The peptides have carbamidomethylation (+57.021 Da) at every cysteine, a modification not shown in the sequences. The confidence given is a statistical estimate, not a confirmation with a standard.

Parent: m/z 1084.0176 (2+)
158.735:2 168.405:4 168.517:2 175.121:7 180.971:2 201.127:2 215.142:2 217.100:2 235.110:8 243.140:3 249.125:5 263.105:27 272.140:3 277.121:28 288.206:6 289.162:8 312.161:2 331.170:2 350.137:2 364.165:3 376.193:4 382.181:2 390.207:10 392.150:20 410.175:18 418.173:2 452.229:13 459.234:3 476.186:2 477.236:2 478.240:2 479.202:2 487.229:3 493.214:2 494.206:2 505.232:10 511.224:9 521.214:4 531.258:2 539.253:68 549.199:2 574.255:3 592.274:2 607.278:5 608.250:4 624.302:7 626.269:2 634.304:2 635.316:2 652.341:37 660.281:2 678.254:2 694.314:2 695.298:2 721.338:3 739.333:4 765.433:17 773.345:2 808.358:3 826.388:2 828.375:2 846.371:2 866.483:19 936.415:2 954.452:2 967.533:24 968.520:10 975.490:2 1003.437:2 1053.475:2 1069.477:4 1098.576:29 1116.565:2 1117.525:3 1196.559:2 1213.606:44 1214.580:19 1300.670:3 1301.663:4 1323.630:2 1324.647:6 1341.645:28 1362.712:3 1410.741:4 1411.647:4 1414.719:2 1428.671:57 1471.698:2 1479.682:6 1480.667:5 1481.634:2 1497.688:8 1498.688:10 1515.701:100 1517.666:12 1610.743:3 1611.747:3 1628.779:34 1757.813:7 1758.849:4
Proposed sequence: FDFELSSQDMTTLLSYNR, probability 0.99
Mods: none
Chemical formula: C95H143N23O33S
Matched intensity: 78%
Bond coverage: 15 of 17
From protein: Aldo-keto reductase family 1 member B1 (AKR1B1, P15121)
Residues: 277-294
Organism: Homo sapiens
Measured neutral mass: 2166.021 Da
Termini: one end was not made by the enzyme
Residues whose order the peaks leave open: F1-D2, E4-L5
Fragment assignments: 175.121 (y1), 215.142 (internal TL), 235.110 (a2), 249.125 (internal FE-CO), 263.105 (b2), 272.140 (y2-NH3), 277.121 (internal FE), 289.162 (y2), 382.181 (a3), 390.207 (internal FEL), 392.150 (internal DFE), 410.175 (b3), 452.229 (y3), 476.186 (internal QDMT), 477.236 (internal FELS), 505.232 (internal DFEL), 521.214 (b4-H2O), 539.253 (y4), 634.304 (b5-H2O), 635.316 (y5-NH3), 652.341 (y5), 721.338 (b6-H2O), 739.333 (b6), 765.433 (y6), 808.358 (b7-H2O), 866.483 (y7), 936.415 (b8-H2O), 967.533 (y8), 1069.477 (b9), 1098.576 (y9), 1196.559 (y10-NH3), 1213.606 (y10), 1323.630 (y11-H2O), 1324.647 (y11-NH3), 1341.645 (y11), 1411.647 (y12-NH3), 1428.671 (y12), 1497.688 (y13-H2O), 1498.688 (y13-NH3), 1515.701 (y13), 1610.743 (b14-H2O), 1611.747 (b14-NH3), 1628.779 (b14), 1757.813 (y15)

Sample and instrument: The sample was taken from Homo sapiens. Conditions of this sample: strain: HK-2; material: cells. Digestion of the proteins employed trypsin. The fragmentation method was HCD, and the measurements were made on Q Exactive.